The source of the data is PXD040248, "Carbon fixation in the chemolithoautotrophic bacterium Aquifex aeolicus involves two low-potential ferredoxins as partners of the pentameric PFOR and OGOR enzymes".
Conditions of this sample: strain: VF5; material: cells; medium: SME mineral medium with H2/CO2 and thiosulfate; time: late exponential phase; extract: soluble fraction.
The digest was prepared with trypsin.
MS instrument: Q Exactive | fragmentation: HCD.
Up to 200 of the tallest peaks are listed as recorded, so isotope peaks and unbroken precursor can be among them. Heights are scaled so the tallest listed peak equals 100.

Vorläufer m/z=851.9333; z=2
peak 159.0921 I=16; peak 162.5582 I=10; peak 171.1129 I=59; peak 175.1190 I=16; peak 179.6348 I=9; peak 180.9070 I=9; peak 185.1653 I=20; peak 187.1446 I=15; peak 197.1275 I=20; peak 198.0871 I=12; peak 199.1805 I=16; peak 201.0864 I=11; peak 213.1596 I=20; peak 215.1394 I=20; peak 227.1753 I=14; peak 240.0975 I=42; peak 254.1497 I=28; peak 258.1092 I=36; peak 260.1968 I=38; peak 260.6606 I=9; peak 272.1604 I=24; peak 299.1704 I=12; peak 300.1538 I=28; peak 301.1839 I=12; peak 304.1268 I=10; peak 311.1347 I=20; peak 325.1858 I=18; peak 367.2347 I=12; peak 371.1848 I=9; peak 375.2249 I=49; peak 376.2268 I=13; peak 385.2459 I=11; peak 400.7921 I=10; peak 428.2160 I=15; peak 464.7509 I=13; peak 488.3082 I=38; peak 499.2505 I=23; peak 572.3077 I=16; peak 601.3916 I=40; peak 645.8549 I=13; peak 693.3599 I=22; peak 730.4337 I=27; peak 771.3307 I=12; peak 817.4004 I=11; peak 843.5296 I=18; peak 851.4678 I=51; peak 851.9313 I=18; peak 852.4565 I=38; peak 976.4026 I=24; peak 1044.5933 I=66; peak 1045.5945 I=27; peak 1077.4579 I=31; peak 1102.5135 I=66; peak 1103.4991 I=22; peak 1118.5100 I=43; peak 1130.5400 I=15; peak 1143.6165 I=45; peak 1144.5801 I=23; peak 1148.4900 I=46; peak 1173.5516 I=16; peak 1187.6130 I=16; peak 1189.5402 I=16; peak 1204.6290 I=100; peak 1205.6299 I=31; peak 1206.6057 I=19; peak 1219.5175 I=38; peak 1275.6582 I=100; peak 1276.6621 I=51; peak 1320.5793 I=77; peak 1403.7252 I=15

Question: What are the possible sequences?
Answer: GIEQAC[+57.0215]SNLELLDLK
Assignment confidence: strong

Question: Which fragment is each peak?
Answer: 171.1129 b2; 199.1805 int LL-CO; 227.1753 int LL; 240.0975 int EQ-H2O; 258.1092 int EQ; 260.1968 y2; 272.1604 a3; 300.1538 b3; 375.2249 y3; 376.2268 y3 M+1; 428.2160 b4; 488.3082 y4; 499.2505 b5; 601.3916 y5; 693.3599 y12-H2O++; 730.4337 y6; 1044.5933 y9; 1045.5945 y9 M+1; 1204.6290 y10; 1205.6299 y10 M+1; 1275.6582 y11; 1276.6621 y11 M+1; 1403.7252 y12

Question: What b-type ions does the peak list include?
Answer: b2, b3, b4 and b5.